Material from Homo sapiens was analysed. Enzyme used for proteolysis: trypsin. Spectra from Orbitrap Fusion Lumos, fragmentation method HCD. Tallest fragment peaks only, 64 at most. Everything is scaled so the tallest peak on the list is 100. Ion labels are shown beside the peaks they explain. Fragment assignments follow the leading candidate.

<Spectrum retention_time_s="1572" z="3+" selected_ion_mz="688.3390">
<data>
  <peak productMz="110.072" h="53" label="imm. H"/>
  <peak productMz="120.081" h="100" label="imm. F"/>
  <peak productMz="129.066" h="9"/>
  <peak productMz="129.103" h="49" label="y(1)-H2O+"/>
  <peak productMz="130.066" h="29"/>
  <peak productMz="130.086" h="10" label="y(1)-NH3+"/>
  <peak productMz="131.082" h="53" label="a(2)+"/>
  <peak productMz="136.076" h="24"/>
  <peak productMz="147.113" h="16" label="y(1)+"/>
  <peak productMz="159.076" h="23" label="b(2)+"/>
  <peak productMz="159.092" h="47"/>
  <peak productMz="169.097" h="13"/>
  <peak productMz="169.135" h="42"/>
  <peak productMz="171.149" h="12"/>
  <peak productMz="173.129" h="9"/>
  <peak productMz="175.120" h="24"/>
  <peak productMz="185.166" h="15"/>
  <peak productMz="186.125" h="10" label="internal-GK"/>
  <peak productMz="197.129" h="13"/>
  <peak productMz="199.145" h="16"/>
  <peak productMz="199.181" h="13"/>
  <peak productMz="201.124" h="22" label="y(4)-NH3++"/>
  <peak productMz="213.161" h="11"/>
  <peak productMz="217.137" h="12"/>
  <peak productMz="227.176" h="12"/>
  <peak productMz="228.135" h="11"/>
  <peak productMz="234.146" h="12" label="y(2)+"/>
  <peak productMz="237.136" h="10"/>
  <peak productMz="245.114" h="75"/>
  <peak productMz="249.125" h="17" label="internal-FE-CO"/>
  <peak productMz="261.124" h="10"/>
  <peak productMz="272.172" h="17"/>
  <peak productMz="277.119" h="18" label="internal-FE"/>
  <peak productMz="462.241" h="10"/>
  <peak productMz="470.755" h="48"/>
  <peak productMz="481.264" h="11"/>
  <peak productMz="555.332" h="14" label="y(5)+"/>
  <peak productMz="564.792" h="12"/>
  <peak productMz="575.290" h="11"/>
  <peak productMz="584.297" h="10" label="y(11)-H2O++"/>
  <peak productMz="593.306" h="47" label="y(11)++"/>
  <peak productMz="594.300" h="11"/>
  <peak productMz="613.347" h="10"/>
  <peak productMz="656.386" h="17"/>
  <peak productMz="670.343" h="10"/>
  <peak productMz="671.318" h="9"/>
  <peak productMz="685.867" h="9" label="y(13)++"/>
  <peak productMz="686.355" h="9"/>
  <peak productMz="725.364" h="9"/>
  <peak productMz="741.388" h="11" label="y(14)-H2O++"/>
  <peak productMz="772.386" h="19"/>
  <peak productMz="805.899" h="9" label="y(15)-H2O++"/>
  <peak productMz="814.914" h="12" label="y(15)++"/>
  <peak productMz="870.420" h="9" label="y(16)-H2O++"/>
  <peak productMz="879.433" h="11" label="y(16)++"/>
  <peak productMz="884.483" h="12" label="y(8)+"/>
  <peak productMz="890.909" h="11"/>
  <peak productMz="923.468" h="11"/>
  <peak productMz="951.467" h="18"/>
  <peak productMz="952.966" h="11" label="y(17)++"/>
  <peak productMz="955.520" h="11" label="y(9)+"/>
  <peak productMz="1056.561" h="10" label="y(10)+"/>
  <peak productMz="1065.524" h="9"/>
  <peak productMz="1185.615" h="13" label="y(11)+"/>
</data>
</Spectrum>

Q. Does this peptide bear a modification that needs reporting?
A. No reportable modification.

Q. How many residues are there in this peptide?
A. The peptide has 19 residues.

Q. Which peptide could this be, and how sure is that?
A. SAFEEEGKETADITHALSK (confidence 99%)

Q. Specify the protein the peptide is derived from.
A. Rab3 GTPase-activating protein catalytic subunit (RAB3GAP1, Q15042), residues 348 to 366.

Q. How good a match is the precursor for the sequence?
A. Calculated m/z 688.3358 implies an error of +4.7 ppm.

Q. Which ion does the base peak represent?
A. The identity of the m/z 120.081 peak is imm. F: the immonium ion of phenylalanine.

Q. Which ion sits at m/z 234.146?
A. m/z 234.146 is y(2)+: the last 2 residues (SK), charge 1+.